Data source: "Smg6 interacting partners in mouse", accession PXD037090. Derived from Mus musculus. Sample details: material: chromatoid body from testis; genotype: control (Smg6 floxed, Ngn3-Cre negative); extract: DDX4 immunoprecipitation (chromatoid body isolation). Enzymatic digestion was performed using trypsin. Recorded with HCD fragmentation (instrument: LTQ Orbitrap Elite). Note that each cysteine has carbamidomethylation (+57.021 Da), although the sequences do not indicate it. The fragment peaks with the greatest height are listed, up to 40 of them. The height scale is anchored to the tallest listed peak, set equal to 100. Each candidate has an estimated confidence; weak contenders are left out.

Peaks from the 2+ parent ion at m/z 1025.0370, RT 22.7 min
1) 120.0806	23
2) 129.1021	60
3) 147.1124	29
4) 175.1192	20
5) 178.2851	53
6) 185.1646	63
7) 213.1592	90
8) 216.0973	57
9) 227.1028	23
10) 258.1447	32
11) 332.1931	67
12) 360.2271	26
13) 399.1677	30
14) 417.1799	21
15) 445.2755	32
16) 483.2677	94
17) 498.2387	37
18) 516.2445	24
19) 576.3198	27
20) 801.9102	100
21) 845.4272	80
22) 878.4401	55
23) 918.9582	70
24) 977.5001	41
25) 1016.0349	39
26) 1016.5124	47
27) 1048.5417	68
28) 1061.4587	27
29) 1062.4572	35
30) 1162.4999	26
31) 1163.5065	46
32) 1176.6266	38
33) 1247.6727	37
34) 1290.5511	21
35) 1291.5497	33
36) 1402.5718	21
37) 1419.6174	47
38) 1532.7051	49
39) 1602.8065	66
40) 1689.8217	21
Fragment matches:
120.0806 F immonium
129.1021 y1-H2O
147.1124 y1
185.1646 a2
213.1592 b2
216.0973 int SQ
227.1028 int PE
258.1447 y2-NH3
332.1931 y3
360.2271 b3
445.2755 y4
576.3198 y5
801.9102 y15²⁺
845.4272 y16²⁺
878.4401 y8
918.9582 y17²⁺
977.5001 y9
1016.0349 parent-H2O²⁺
1016.5124 parent-NH3²⁺
1048.5417 y10
1176.6266 y11
1247.6727 y12
1602.8065 y15
1689.8217 y16
Candidates: {"IVFSPEEAKAVSSQMIGQK": "99%"}
Modified residues: none | Chemical formula: C90H149N23O29S | Precursor error: -0.9 ppm | Matched intensity: 67% | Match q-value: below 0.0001 | Protein: Succinate--CoA ligase [ADP-forming] subunit beta, mitochondrial (Sucla2, Q9Z2I9) | Measured neutral mass: 2048.059 Da | Order not fixed by the main ion series: I1-V2, P5-E7, S12-Q14, G17-Q18
Likely co-fragmented peptide: TPMSVLQQTGGSMMDGPGPR (2+, m/z 1023.97): y1 175.1192, b4 417.1799, y5 483.2677, b5 516.2445, y12 1162.4999, y13 1290.5511